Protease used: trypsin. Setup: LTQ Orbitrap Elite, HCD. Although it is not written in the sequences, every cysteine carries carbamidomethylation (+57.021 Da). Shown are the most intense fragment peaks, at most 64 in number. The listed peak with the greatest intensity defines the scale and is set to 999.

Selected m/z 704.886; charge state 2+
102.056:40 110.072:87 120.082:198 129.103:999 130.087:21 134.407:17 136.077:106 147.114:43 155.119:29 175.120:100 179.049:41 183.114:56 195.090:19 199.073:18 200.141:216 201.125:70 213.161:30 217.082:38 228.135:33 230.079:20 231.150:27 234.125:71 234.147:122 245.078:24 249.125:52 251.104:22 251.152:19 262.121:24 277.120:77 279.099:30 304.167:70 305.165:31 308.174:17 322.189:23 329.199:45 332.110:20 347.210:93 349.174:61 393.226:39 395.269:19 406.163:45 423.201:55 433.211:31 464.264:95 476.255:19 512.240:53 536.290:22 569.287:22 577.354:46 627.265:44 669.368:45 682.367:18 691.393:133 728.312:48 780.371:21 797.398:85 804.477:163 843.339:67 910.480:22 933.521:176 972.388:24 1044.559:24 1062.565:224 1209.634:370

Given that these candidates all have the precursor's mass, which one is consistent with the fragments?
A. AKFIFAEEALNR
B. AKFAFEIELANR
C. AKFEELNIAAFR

Answer: C

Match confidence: 99%
Interpreted peaks: 102.056 = E immonium | 120.082 = F immonium | 175.120 = y1 | 183.114 = b2-NH3 | 200.141 = b2 | 228.135 = LN internal | 249.125 = FE-CO internal | 277.120 = FE internal | 305.165 = y2-NH3 | 322.189 = y2 | 329.199 = b3-H2O | 347.210 = b3 | 393.226 = y3 | 406.163 = FEE internal | 464.264 = y4 | 476.255 = b4 | 577.354 = y5 | 669.368 = y11 2+ | 691.393 = y6 | 804.477 = y7 | 933.521 = y8 | 1044.559 = y9-H2O | 1062.565 = y9 | 1209.634 = y10
Further peaks fit a co-eluting peptide: NFLHGLDLNDEDTDYDSK [z=3] - 147.114 = y1 | 234.147 = y2 | 262.121 = b2 | 349.174 = y3 | 512.240 = y4 | 569.287 = b5 | 627.265 = y5 | 682.367 = b6 | 728.312 = y6 | 797.398 = b7 | 843.339 = y7 | 910.480 = b8 | 972.388 = y8